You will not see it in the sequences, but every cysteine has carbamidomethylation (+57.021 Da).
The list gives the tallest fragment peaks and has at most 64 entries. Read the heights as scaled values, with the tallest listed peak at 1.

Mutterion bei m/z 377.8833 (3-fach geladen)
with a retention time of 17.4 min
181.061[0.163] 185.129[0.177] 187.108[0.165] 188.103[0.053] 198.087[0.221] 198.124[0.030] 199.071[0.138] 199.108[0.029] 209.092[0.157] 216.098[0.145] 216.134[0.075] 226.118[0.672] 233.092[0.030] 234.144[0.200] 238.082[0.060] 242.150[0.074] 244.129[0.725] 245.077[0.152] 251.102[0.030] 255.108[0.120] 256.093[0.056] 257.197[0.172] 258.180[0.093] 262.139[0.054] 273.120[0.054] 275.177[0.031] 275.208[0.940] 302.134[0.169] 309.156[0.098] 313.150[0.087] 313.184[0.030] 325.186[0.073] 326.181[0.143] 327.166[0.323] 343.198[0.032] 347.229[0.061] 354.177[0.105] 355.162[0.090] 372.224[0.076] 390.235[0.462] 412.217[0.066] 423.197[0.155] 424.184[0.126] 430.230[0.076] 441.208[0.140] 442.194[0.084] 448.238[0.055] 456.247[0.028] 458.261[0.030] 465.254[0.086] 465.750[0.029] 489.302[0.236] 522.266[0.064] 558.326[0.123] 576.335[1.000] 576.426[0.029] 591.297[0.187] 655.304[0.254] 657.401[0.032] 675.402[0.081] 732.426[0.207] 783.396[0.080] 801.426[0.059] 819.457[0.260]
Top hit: AIQSGVSVDKK
Posterior probability: 99%
PTMs: none; Error: -1.3 ppm; Matched intensity: 60%; Backbone bonds with an ion: 8 of 10; Source protein: Putative 40S ribosomal protein S17 (LMXM_28_2555, E9B078); Taxon: Leishmania mexicana; Precursor neutral mass: 1130.628 Da; Order taken from the database: A1-I2
Annotated peaks:
576.335 → y5
275.208 → y2
244.129 → SGV internal
226.118 → SGV-H2O internal
390.235 → y3
819.457 → y8
489.302 → y4
732.426 → y7
185.129 → b2
257.197 → y2-H2O
302.134 → SVD internal
187.108 → y3-NH3²⁺
558.326 → y5-H2O
255.108 → QSG-H2O internal
258.180 → y2-NH3
465.254 → y9-H2O²⁺
675.402 → y6
430.230 → SVDK internal
372.224 → y3-H2O
273.120 → QSG internal
343.198 → VDK internal
313.184 → b3
465.750 → y9-NH3²⁺

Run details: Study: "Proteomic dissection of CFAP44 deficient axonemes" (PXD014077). This sample is of Leishmania mexicana MHOM/GT/2001/U1103 origin. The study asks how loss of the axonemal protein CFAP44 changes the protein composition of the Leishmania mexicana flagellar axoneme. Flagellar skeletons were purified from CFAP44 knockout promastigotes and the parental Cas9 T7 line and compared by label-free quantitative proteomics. Recorded for this sample: strain: MHOM/GT/2001/U1103 Cas9 T7; material: flagellar skeletons (axonemes) of promastigotes; genotype: parental (Cas9 T7); extract: detergent- and salt-insoluble flagellar skeleton fraction. Proteins were subjected to digestion with trypsin. Note that the data were acquired on Q Exactive with HCD fragmentation.